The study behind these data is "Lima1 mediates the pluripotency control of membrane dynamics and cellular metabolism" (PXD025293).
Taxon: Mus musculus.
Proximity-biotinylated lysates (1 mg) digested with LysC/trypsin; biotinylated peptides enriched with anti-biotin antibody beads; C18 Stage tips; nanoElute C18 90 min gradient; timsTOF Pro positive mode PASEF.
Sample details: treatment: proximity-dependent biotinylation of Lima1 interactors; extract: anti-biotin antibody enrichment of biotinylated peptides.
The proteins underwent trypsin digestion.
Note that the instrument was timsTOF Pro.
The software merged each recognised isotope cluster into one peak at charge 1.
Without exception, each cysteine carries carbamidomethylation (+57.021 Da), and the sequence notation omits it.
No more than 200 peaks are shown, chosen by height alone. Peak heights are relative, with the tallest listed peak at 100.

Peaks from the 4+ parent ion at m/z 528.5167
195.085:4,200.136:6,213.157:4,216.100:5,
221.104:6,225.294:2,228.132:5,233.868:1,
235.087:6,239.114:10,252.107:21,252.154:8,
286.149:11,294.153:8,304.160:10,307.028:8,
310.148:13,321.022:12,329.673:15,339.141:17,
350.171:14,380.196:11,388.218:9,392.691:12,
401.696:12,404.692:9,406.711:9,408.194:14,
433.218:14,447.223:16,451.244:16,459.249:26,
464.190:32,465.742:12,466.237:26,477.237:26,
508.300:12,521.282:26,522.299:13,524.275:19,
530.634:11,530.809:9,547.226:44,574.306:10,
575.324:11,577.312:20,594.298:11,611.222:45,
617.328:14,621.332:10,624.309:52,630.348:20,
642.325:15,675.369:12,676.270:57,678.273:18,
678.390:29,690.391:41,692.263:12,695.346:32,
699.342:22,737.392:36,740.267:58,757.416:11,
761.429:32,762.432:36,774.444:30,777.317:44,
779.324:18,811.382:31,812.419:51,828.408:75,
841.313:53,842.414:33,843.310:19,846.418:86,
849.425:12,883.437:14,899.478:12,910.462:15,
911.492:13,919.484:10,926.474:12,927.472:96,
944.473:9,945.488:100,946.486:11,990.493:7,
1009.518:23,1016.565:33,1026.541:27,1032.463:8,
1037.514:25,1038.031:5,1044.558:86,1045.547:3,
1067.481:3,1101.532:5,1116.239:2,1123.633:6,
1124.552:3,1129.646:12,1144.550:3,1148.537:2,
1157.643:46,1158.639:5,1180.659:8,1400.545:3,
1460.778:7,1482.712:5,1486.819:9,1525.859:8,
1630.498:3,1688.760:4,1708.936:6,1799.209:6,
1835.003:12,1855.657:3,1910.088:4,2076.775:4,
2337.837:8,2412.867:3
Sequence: NHGVLHTSVVLLTEM(+15.99)CER
Estimated confidence: 99%
Other candidates: none
PTMs: oxidation on M15 | Formula: C88H147N27O29S2 | Mass error: +3.7 ppm | Intensity explained: 47% | Cleavages seen: 14 of 17 | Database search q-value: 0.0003 | Organism: Mus musculus | Neutral mass: 2110.038 Da
Peaks accounted for:
b9 945.488
b9-H2O 927.472
b8 846.418
b10 1044.558
b8-H2O 828.408
y5 740.267
y5-CH4SO 676.270
y6 841.313
y10-H2O²⁺ 624.309
b11 1157.643
y4 611.222
y4-CH4SO 547.226
y6-CH4SO 777.317
a10 1016.565
y3 464.190
b10-H2O 1026.541
b5 521.282
b2 252.107
b6²⁺ 329.673
b4 408.194
a11 1129.646
y2-H2O 286.149
b7²⁺ 380.196
b9+i 946.486
y2 304.160
HGV internal 294.153
y17-NH3²⁺ 990.493
b11+i 1158.639
y8 1067.481
y9-H2O 1148.537